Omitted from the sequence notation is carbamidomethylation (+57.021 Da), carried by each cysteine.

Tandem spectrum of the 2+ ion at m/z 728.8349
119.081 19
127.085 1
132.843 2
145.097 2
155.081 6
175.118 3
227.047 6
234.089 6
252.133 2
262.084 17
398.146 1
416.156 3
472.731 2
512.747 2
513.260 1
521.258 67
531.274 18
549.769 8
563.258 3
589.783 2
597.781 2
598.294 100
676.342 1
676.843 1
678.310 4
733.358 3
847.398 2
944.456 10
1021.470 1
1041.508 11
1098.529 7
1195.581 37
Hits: {"TCPGPPNGICVER": "99%"}
Chemical formula: C59H97N19O20S2
Calculated mass: 1455.6599 Da
Explained intensity: 85%
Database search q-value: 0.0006
Measured neutral mass: 1455.655 Da
Identified fragments:
| m/z | ion |
|---|---|
| 175.118 | y1+ |
| 563.258 | y4+ |
| 676.342 | y5+ |
| 733.358 | y6+ |
| 847.398 | y7+ |
| 944.456 | y8+ |
| 472.731 | y8++ |
| 1041.508 | y9+ |
| 521.258 | y9++ |
| 1098.529 | y10+ |
| 549.769 | y10++ |
| 1195.581 | y11+ |
| 598.294 | y11++ |
| 678.310 | y12++ |
| 262.084 | b2+ |
| 416.156 | b4+ |
| 512.747 | y9-NH3++ |
| 589.783 | y11-NH3++ |
| 398.146 | b4-H2O+ |
| 234.089 | a2+ |
| 127.085 | int. PG-CO |
| 155.081 | int. PG |
| 252.133 | int. PGP |

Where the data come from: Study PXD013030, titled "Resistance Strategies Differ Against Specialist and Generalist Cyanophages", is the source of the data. The sample: organism: Synechococcus; treatment: cyanophage infection. Protease used: trypsin. The peptide ions were fragmented by HCD; the mass spectrometer was Q Exactive.